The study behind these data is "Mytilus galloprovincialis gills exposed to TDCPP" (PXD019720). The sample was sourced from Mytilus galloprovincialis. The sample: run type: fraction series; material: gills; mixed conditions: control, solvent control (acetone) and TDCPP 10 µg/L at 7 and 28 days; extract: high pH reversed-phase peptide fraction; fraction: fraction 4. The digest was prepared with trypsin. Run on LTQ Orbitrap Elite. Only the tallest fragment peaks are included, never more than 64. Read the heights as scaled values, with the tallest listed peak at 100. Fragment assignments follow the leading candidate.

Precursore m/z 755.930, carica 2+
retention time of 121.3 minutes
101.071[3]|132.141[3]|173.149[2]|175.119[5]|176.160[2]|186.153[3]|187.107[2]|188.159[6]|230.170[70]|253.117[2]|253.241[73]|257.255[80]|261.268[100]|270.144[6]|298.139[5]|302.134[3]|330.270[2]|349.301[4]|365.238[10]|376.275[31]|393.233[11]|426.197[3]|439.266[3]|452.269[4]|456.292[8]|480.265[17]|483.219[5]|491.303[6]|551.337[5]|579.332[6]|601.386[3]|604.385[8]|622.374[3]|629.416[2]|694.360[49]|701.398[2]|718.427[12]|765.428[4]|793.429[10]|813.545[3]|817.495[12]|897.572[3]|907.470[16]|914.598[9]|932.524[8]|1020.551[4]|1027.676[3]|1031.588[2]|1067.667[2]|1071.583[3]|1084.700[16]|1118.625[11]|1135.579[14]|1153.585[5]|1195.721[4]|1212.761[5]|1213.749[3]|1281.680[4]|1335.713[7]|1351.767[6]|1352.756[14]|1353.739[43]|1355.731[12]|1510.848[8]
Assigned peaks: 230.17 = intact tag, 302.13 = int SVD, 365.24 = a1, 376.28 = y1, 393.23 = b1, 452.27 = a2, 480.27 = b2, 491.30 = y2, 551.34 = a3, 579.33 = b3, 604.39 = y3, 694.36 = b4, 701.40 = y4-17, 718.43 = y4, 765.43 = a5, 793.43 = b5, 817.50 = y5, 907.47 = b6, 932.52 = y6, 1020.55 = b7, 1031.59 = y7, 1118.63 = y8, 1135.58 = b8, 1510.85 = p
Proposed peptides:
1) (tmt)-YSVDVNLDK(tmt) (confident, 99%)
PTMs: a TMT 6/10/11-plex tag on the N-terminus and a TMT 6/10/11-plex tag on K9; Elemental formula: C62[13C]8H113N13[15N]2O21; Calculated mass: 1509.8445 Da; Cleavages seen: 8 of 8; Protein: 60S ribosomal protein L27 (MGAL_10B017705, A0A8B6CM15); Position in protein: 85-93; Stretches of unproven order: none